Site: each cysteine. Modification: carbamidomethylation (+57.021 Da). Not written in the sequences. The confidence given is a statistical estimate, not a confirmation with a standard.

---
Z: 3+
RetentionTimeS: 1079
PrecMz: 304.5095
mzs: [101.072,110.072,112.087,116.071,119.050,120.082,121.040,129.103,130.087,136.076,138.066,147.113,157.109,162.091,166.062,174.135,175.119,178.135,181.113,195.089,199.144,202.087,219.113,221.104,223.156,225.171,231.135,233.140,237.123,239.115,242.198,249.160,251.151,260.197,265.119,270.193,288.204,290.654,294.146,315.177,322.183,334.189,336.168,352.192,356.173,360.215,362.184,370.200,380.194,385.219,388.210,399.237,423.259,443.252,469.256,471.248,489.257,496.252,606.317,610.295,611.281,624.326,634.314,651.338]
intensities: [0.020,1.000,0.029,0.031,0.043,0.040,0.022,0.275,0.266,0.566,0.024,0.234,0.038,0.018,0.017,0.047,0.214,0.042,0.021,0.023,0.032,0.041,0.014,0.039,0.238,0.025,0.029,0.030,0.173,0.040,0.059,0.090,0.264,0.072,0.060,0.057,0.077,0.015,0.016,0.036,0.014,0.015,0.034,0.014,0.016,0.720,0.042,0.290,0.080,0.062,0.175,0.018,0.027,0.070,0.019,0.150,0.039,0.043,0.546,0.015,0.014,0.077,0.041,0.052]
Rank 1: HLHTYIK
Confidence in the match: very high
PTMs: none
Error: +4.6 ppm
Share of listed intensity explained: 68%
Bond coverage: 5 of 6
Source protein: 4Fe-4S ferredoxin-type domain-containing protein (HMPREF9195_02062, A0AA87TFS3)
Order not fixed by the main ion series: H1-L2
Fragment matches: 110.072 is immonium H; 129.103 is y1-H2O; 130.087 is y1-NH3; 136.076 is immonium Y; 147.113 is y1; 221.104 is int. HT-H2O; 223.156 is a2; 233.140 is b2-H2O; 237.123 is int. TY-CO; 239.115 is int. HT; 251.151 is b2; 260.197 is y2; 265.119 is int. TY; 322.183 is y5-H2O++; 360.215 is a3; 370.200 is b3-H2O; 388.210 is b3; 423.259 is y3; 471.248 is b4-H2O; 489.257 is b4; 634.314 is b5-H2O

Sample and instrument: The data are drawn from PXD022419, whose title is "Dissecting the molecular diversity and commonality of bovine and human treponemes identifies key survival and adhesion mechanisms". Recorded for this sample: material: cell pellet. The protease used was trypsin. The spectra were recorded on Q Exactive.